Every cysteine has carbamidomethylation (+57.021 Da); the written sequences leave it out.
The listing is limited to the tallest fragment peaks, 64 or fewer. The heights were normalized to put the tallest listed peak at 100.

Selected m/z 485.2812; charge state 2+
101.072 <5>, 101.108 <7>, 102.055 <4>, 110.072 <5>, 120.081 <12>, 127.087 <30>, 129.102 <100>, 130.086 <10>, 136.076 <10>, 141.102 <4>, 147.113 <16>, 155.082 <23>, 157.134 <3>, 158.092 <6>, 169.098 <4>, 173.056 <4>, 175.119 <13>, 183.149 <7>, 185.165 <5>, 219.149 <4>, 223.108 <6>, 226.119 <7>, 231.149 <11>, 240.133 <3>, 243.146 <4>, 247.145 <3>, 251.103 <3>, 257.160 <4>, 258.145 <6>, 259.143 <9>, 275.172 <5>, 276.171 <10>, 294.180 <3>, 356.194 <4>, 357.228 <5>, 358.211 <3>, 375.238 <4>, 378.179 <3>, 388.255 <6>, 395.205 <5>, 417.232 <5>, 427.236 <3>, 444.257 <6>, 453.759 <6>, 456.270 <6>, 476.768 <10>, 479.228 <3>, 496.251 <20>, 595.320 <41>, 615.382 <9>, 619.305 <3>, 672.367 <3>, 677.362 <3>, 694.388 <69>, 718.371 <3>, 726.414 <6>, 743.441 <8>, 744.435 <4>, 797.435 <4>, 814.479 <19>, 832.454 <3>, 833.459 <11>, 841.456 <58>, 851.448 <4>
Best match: KFVVTGYR
Confidence in the match: 99%
Calculated monoisotopic mass: 968.5444 Da | Error: +3.6 ppm | Explained intensity: 45% | Organism: Burkholderia thailandensis
Peak labels: [(175.119, "y1"), (395.205, "y3"), (496.251, "y4"), (595.320, "y5"), (694.388, "y6"), (841.456, "y7"), (276.171, "b2"), (375.238, "b3"), (158.092, "y1-NH3"), (378.179, "y3-NH3"), (479.228, "y4-NH3"), (677.362, "y6-NH3"), (259.143, "b2-NH3"), (357.228, "b3-H2O"), (358.211, "b3-NH3"), (101.108, "a1"), (476.768, "p-NH3 2+"), (219.149, "internal FV-CO"), (240.133, "internal VTG-H2O"), (247.145, "internal FV"), (258.145, "internal VTG"), (120.081, "imm. F"), (136.076, "imm. Y")]

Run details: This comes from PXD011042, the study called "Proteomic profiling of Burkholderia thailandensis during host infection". Species listed for the study: Homo sapiens and Burkholderia thailandensis. The study applies BONCAT labelling (azidonorleucine incorporated through an engineered methionyl-tRNA synthetase, then biotin click chemistry and streptavidin enrichment) to Burkholderia thailandensis. It profiles the bacterial proteome during infection of A549 human lung epithelial cells and compares it with bacterial monoculture in LB. Input lysates and enriched eluates were analysed, with three biological replicates per condition for the quantitative comparison. The proteins had been digested by trypsin. MS used: Q Exactive.